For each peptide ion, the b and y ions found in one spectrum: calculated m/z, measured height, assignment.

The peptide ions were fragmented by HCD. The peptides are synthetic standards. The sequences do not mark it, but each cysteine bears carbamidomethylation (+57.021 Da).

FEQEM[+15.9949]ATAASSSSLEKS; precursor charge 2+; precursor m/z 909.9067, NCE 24
(234.145;500) y(2)+
(277.118;333) b(2)+
(363.187;333) y(3)+
(405.177;389) b(3)+
(476.271;167) y(4)+
(534.219;333) b(4)+
(563.304;278) y(5)+
(650.336;222) y(6)+
(681.255;333) b(5)+
(737.368;389) y(7)+
(752.292;389) b(6)+
(771.851;889) y(15)++
(824.400;889) y(8)+
(836.373;111) y(16)++
(853.340;333) b(7)+
(895.437;1000) y(9)+
(924.377;278) b(8)+
(966.474;889) y(10)+
(995.414;333) b(9)+
(1067.521;889) y(11)+
(1082.446;111) b(10)+
(1138.559;667) y(12)+
(1285.594;389) y(13)+
(1414.637;333) y(14)+
(1542.695;56) y(15)+
(1585.669;56) b(15)+

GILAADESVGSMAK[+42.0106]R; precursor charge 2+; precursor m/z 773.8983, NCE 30
(171.113;200) b(2)+
(175.119;110) y(1)+
(284.197;500) b(3)+
(345.224;90) y(2)+
(355.234;210) b(4)+
(416.262;110) y(3)+
(426.271;80) b(5)+
(541.298;20) b(6)+
(547.302;110) y(4)+
(634.334;200) y(5)+
(670.341;30) b(7)+
(688.846;10) y(13)++
(691.356;1000) y(6)+
(757.373;40) b(8)+
(790.424;360) y(7)+
(877.456;590) y(8)+
(1006.499;360) y(9)+
(1121.526;670) y(10)+
(1192.563;640) y(11)+
(1263.600;440) y(12)+
(1376.684;60) y(13)+

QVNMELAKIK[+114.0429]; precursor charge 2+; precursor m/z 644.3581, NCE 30
(228.134;390) b(2)+
(261.156;670) y(1)+
(342.177;270) b(3)+
(374.240;620) y(2)+
(473.218;100) b(4)+
(473.773;30) y(7)++
(502.335;550) y(3)+
(573.372;810) y(4)+
(602.260;50) b(5)+
(686.456;820) y(5)+
(715.344;40) b(6)+
(786.381;50) b(7)+
(815.499;670) y(6)+
(946.539;370) y(7)+
(1027.560;100) b(9)+
(1060.582;1000) y(8)+
(1159.650;50) y(9)+

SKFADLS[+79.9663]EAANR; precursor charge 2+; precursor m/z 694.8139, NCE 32
(175.119;160) y(1)+
(216.134;1000) b(2)+
(289.162;120) y(2)+
(360.199;160) y(3)+
(363.203;540) b(3)+
(431.236;360) y(4)+
(434.240;240) b(4)+
(549.267;200) b(5)+
(560.279;280) y(5)+
(587.250;20) y(10)++
(651.298;30) y(11)++
(662.351;80) b(6)+
(727.277;170) y(6)+
(840.361;150) y(7)+
(955.388;160) y(8)+
(1026.425;220) y(9)+
(1173.494;280) y(10)+

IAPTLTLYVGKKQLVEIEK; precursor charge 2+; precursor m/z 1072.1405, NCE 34
(147.113;200) y(1)+
(185.128;200) b(2)+
(276.155;220) y(2)+
(389.239;180) y(3)+
(518.282;370) y(4)+
(579.350;270) b(11)++
(617.350;190) y(5)+
(730.435;160) y(6)+
(858.493;180) y(7)+
(881.030;130) y(15)++
(980.080;1000) y(17)++
(986.588;190) y(8)+
(1015.598;260) y(18)++
(1114.683;180) y(9)+
(1171.704;550) y(10)+
(1270.773;360) y(11)+
(1433.836;480) y(12)+
(1546.920;160) y(13)+
(1647.968;190) y(14)+

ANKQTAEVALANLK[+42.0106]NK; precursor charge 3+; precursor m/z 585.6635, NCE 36
(147.113;100) y(1)+
(186.087;170) b(2)+
(261.156;320) y(2)+
(307.666;10) b(6)++
(314.182;60) b(3)+
(372.188;130) b(7)++
(421.722;120) b(8)++
(431.261;600) y(3)+
(442.241;110) b(4)+
(457.241;70) b(9)++
(543.289;80) b(5)+
(544.345;280) y(4)+
(614.326;150) b(6)+
(658.388;670) y(5)+
(729.425;1000) y(6)+
(743.368;560) b(7)+
(842.509;520) y(7)+
(913.547;360) y(8)+
(1012.615;60) y(9)+

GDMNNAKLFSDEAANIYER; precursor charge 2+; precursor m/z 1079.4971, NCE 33
(175.119;240) y(1)+
(304.096;50) b(3)+
(304.162;70) y(2)+
(418.139;60) b(4)+
(467.225;240) y(3)+
(532.182;100) b(5)+
(580.309;100) y(4)+
(603.219;290) b(6)+
(694.352;140) y(5)+
(731.314;60) b(7)+
(765.389;150) y(6)+
(778.391;130) y(13)++
(813.910;80) y(14)++
(836.426;270) y(7)+
(844.398;340) b(8)+
(846.388;10) b(16)++
(870.931;70) y(15)++
(927.953;60) y(16)++
(965.469;440) y(8)+
(991.467;110) b(9)+
(993.473;210) y(17)++
(1080.496;430) y(9)+
(1167.528;690) y(10)+
(1193.526;50) b(11)+
(1314.596;1000) y(11)+
(1427.680;760) y(12)+
(1555.775;200) y(13)+
(1626.812;60) y(14)+

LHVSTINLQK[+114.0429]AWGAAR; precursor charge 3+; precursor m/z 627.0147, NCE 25
(175.119;90) y(1)+
(246.156;80) y(2)+
(251.150;890) b(2)+
(317.193;60) y(3)+
(350.219;360) b(3)+
(374.215;450) y(4)+
(383.216;90) b(7)++
(437.238;240) y(7)++
(439.758;80) b(8)++
(501.267;120) y(8)++
(503.788;20) b(9)++
(538.298;80) b(5)+
(557.809;180) y(9)++
(560.294;770) y(5)+
(614.831;130) y(10)++
(624.857;240) b(10)++
(631.331;1000) y(6)+
(651.382;160) b(6)+
(660.375;170) b(11)++
(671.373;70) y(11)++
(721.897;80) y(12)++
(753.415;90) b(12)++
(765.425;840) b(7)+
(781.926;20) b(13)++
(814.947;860) y(14)++
(852.963;30) b(15)++
(873.469;530) y(7)+
(878.509;240) b(8)+
(1001.528;240) y(8)+
(1006.568;240) b(9)+
(1114.612;60) y(9)+
(1228.655;70) y(10)+

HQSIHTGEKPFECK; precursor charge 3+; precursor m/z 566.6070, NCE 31
(147.113;220) y(1)+
(266.125;440) b(2)+
(302.154;440) b(5)++
(307.143;690) y(2)+
(340.657;100) y(5)++
(352.677;230) b(6)++
(353.157;50) b(3)+
(381.188;90) b(7)++
(404.705;70) y(6)++
(436.186;120) y(3)+
(445.709;240) b(8)++
(466.241;320) b(4)+
(497.737;60) y(8)++
(509.757;310) b(9)++
(548.261;330) y(9)++
(583.254;80) y(4)+
(603.300;240) b(5)+
(616.790;200) y(10)++
(631.817;50) b(11)++
(673.332;60) y(11)++
(680.307;1000) y(5)+
(696.339;270) b(12)++
(704.347;40) b(6)+
(716.848;520) y(12)++
(761.369;30) b(7)+
(776.354;150) b(13)++
(780.877;330) y(13)++
(808.402;130) y(6)+
(890.411;140) b(8)+
(937.445;50) y(7)+
(994.466;270) y(8)+
(1018.506;40) b(9)+
(1095.514;240) y(9)+
(1232.573;30) y(10)+

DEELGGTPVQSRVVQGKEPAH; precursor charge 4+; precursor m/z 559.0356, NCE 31
(156.077;380) y(1)+
(227.114;20) y(2)+
(245.077;840) b(2)+
(319.666;10) y(6)++
(324.167;220) y(3)+
(374.119;590) b(3)+
(383.696;10) y(7)++
(433.230;40) y(8)++
(453.209;40) y(4)+
(478.932;10) y(13)+++
(487.203;50) b(4)+
(511.283;1000) y(14)+++
(544.225;10) b(5)+
(544.965;110) y(15)+++
(560.815;20) y(10)++
(563.973;30) y(16)+++
(582.980;140) y(17)+++
(604.331;110) y(11)++
(620.674;50) y(18)+++
(638.326;60) y(6)+
(668.360;250) y(12)++
(717.894;140) y(13)++
(766.421;740) y(14)++
(816.944;20) y(15)++
(845.455;40) y(16)++
(865.453;40) y(8)+
(873.966;140) y(17)++

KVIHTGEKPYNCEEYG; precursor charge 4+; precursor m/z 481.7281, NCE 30
(228.171;50) b(2)+
(239.103;1000) y(2)+
(239.660;80) b(4)++
(290.184;90) b(5)++
(318.695;30) b(6)++
(341.255;110) b(3)+
(383.216;80) b(7)++
(423.231;140) b(11)+++
(447.264;50) b(8)++
(476.575;340) b(12)+++
(478.314;240) b(4)+
(495.790;20) b(9)++
(519.589;470) b(13)+++
(562.603;180) b(14)+++
(577.322;110) b(10)++
(579.361;40) b(5)+
(634.343;190) b(11)++
(636.383;30) b(6)+
(673.272;20) y(11)++
(714.359;230) b(12)++
(765.425;100) b(7)+
(778.880;430) b(13)++
(843.401;280) b(14)++
(893.520;50) b(8)+

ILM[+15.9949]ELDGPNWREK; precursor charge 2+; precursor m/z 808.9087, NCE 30
(227.175;200) b(2)+
(374.211;200) b(3)+
(503.253;200) b(4)+
(695.825;500) y(11)++
(752.367;300) y(12)++
(829.432;100) y(6)+
(886.453;1000) y(7)+
(1001.480;500) y(8)+
(1114.564;300) y(9)+
(1243.607;300) y(10)+

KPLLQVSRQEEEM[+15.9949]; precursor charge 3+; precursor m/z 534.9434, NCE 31
(166.053;1000) y(1)+
(226.155;50) b(2)+
(290.694;60) b(5)++
(295.096;60) y(2)+
(339.239;70) b(3)+
(383.745;10) b(7)++
(452.323;100) b(4)+
(461.795;80) b(8)++
(525.825;100) b(9)++
(580.382;170) b(5)+
(590.346;310) b(10)++
(654.867;630) b(11)++
(679.450;50) b(6)+
(719.388;960) b(12)++
(766.482;10) b(7)+
(837.341;20) y(6)+
(924.373;40) y(7)+
(1023.441;20) y(8)+

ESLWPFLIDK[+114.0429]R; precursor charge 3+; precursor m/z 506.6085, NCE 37
(175.119;140) y(1)+
(217.082;50) b(2)+
(323.188;20) y(4)++
(330.166;80) b(3)+
(417.257;1000) y(2)+
(453.264;10) y(6)++
(501.790;110) y(7)++
(516.245;70) b(4)+
(532.284;610) y(3)+
(594.830;10) y(8)++
(613.298;90) b(5)+
(645.368;770) y(4)+
(758.452;800) y(5)+
(905.520;450) y(6)+
(1002.573;190) y(7)+